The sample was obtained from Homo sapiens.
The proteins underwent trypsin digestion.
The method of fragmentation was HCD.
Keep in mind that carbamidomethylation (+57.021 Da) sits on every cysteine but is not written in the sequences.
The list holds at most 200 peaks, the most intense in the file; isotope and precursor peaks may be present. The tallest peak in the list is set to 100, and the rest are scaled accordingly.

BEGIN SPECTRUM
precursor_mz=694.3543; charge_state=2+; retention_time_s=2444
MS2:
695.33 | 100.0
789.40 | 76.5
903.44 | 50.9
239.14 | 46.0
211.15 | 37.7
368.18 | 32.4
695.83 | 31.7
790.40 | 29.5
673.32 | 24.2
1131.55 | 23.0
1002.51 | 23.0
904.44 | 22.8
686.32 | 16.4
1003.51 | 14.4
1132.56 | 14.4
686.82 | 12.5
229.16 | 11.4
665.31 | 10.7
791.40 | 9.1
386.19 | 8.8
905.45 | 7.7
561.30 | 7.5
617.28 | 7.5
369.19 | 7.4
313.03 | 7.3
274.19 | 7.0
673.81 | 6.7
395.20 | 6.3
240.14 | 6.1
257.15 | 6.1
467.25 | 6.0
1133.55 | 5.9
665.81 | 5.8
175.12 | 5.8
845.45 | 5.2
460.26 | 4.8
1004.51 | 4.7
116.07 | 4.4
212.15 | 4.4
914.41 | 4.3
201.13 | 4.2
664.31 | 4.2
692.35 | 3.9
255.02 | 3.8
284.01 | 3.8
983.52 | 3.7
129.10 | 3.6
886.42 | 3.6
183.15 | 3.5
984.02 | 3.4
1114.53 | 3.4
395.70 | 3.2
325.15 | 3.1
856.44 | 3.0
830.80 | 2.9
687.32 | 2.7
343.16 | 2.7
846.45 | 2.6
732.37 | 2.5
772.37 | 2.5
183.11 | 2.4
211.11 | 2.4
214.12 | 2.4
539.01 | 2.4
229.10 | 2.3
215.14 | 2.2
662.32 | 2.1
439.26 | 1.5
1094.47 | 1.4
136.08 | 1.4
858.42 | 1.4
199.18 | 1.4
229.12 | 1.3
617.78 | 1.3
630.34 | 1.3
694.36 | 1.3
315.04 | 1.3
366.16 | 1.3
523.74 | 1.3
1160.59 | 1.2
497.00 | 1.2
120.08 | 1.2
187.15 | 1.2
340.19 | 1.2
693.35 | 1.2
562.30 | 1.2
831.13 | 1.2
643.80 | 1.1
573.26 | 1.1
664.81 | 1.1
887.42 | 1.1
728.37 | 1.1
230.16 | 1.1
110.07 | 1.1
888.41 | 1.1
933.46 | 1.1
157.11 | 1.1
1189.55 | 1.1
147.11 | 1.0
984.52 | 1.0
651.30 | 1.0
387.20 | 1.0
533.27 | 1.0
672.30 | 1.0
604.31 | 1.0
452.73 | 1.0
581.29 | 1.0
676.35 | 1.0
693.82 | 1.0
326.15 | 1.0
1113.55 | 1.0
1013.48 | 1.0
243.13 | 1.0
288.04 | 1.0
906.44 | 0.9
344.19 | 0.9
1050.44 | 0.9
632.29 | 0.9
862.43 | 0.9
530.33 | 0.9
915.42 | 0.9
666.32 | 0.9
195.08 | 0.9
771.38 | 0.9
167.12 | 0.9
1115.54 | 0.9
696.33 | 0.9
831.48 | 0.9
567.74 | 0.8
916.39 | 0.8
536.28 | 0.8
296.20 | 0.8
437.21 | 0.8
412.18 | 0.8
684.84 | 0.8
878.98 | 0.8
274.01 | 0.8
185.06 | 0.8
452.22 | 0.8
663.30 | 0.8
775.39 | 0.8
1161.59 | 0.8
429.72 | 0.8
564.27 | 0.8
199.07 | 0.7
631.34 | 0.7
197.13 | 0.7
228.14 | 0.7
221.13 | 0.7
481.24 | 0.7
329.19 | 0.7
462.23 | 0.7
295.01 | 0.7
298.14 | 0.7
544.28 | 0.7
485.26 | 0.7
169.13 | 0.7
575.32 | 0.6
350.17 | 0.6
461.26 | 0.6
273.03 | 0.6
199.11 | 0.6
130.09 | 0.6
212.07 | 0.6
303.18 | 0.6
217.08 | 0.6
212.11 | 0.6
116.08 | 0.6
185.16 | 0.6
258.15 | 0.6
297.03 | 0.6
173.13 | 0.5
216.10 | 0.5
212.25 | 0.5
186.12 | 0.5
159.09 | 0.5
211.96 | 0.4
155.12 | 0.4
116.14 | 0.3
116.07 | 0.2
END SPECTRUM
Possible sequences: {"[Acetyl]-TLEVNPMTGEVR": 0.99}
Mods: acetylation on the N-terminus; Calculated mass: 1386.6813 Da; Intensity explained: 55%; Bond coverage: 9 of 11; Source protein: Protocadherin beta-16 (PCDHB16, Q9NRJ7); Location: 291-302; Taxon: Homo sapiens; Measured neutral mass: 1386.694 Da; Residues whose order the peaks leave open: T1-L2, G9-E10
Ion assignments: y1+ (175.12); y2+ (274.19); y4+ (460.26); y5+ (561.30); y6+ (692.35); y7+ (789.40); y7++ (395.20); y8+ (903.44); y8++ (452.22); y9+ (1002.51); y10+ (1131.55); b2+ (257.15); b3+ (386.19); b4+ (485.26); y1-H2O+ (157.11); y5-NH3+ (544.28); y7-H2O+ (771.38); y7-NH3+ (772.37); y8-NH3+ (886.42); y10-H2O+ (1113.55); y10-NH3+ (1114.53); b2-H2O+ (239.14); b3-H2O+ (368.18); b4-H2O+ (467.25); b5-H2O+ (581.29); a1+ (116.07); a2+ (229.16); precursor++ (694.36); internal VN-CO (186.12); internal EV-CO (201.13); internal EV-H2O (211.11); internal NP (212.11); internal VN (214.12); internal LE-CO (215.14); internal EV (229.12); internal LE (243.13); internal EVN-H2O (325.15); internal EVN (343.16); a2+ 13C (230.16); b2-H2O+ 13C (240.14); internal EVN-H2O 13C (326.15); b3-H2O+ 13C (369.19); b3+ 13C (387.20); y7++ 13C (395.70); y4+ 13C (461.26); y5+ 13C (562.30); y6+ 13C (693.35); y7+ 13C (790.40); y7+ 13C2 (791.40); y8+ 13C (904.44); y8+ 13C2 (905.45); y9+ 13C (1003.51); y9+ 13C2 (1004.51); y10-NH3+ 13C (1115.54); y10+ 13C (1132.56); y10+ 13C2 (1133.55)